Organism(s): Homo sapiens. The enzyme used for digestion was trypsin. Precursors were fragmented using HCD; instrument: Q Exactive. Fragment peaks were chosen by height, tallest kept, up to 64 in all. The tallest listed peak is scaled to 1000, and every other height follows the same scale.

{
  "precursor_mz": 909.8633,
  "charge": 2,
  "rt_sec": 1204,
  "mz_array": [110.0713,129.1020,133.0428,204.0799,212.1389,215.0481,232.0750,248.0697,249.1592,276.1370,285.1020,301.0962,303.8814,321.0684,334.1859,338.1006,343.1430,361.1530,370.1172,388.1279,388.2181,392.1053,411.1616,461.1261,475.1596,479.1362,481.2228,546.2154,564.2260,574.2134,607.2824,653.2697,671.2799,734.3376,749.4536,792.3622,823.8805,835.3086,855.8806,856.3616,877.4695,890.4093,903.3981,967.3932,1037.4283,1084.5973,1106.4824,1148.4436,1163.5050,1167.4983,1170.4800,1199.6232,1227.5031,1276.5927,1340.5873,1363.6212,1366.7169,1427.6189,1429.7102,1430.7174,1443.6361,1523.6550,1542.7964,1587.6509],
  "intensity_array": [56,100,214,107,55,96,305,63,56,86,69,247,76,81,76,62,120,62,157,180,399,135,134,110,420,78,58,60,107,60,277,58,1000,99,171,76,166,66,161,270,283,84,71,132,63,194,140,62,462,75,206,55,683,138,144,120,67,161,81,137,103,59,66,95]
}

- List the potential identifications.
  AC[Carbamidomethyl]C[Carbamidomethyl]SLGGEQGQPVHM[Oxidation]GD
Confidence: confident, 99%

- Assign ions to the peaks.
  imm(H) at 110.0713; imm(C(cam)) at 133.0428; a2 at 204.0799; b2 at 232.0750; int(C[Carbamidomethyl]S) at 248.0697; int(HM[Oxidation]) at 285.1020; int(C[Carbamidomethyl]C[Carbamidomethyl]) at 321.0684; int(PVH) at 334.1859; y3 at 338.1006; int(C[Carbamidomethyl]SL-H2O) at 343.1430; int(C[Carbamidomethyl]SL) at 361.1530; b3 at 392.1053; y4-CH4SO at 411.1616; b4-H2O at 461.1261; y4 at 475.1596; b4 at 479.1362; int(PVHM[Oxidation]) at 481.2228; b5-H2O at 574.2134; y6-CH4SO at 607.2824; y6-H2O at 653.2697; y6 at 671.2799; y8-CH4SO at 792.3622; b8 at 835.3086; y8 at 856.3616; y9-NH3 at 967.3932; y11-CH4SO at 1106.4824; b11 at 1148.4436; y12-CH4SO at 1163.5050; y11 at 1170.4800; y12 at 1227.5031; y13-CH4SO at 1276.5927; y13 at 1340.5873; y14-CH4SO at 1363.6212; y14 at 1427.6189; y15-CH4SO at 1523.6550; y15 at 1587.6509